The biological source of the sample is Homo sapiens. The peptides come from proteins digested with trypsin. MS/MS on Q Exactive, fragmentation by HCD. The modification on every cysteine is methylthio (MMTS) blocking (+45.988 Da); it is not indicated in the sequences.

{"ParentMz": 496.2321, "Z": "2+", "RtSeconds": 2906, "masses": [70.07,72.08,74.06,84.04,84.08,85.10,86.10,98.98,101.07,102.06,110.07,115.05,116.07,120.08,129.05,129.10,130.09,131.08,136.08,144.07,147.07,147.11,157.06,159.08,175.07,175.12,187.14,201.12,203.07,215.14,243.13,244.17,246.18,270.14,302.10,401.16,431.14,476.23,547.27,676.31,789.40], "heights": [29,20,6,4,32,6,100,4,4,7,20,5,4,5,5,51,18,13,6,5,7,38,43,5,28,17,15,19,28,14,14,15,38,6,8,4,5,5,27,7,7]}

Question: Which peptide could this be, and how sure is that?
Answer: SDLEADDVK
Match confidence: 0.99
Also possible: -

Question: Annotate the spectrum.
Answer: y1 at 147.11, y2 at 246.18, y4 at 476.23, y5 at 547.27, y6 at 676.31, y7 at 789.40, b2 at 203.07, y1-H2O at 129.10, y1-NH3 at 130.09, a2 at 175.07, int LE-CO at 215.14, int LE at 243.13, int ADD at 302.10, int ADDV at 401.16, int EADD at 431.14, immonium V at 72.08, immonium E-H2O at 84.04, immonium K-NH3 at 84.08, immonium L/I at 86.10, immonium E at 102.06